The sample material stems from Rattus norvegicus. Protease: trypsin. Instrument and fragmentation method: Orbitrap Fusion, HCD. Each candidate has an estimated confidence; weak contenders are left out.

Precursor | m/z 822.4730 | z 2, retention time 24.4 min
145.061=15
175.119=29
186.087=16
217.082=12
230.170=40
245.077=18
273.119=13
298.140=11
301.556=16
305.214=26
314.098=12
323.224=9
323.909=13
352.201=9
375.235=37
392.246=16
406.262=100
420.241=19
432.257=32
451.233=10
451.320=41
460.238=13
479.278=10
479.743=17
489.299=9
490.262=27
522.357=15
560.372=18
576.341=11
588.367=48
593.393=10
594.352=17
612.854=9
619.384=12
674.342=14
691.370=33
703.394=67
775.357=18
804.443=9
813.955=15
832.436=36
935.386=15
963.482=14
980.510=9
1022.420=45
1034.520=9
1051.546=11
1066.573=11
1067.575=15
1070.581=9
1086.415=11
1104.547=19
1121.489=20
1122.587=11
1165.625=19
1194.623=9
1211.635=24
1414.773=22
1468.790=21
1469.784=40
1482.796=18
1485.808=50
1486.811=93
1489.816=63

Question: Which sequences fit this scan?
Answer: (tmtpro)-DRDFAAAAAK(tmtpro) (0.99)

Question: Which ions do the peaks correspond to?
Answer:
305.214: cleaved tag
392.246: a1+
420.241: b1+
451.320: y1+
522.357: y2+
576.341: b2+
593.393: y3+
612.854: y9++
674.342: b3-NH3+
691.370: b3+
813.955: precursor-NH3++
963.482: b6-NH3+
980.510: b6+
1034.520: b7-NH3+
1051.546: b7+
1122.587: b8+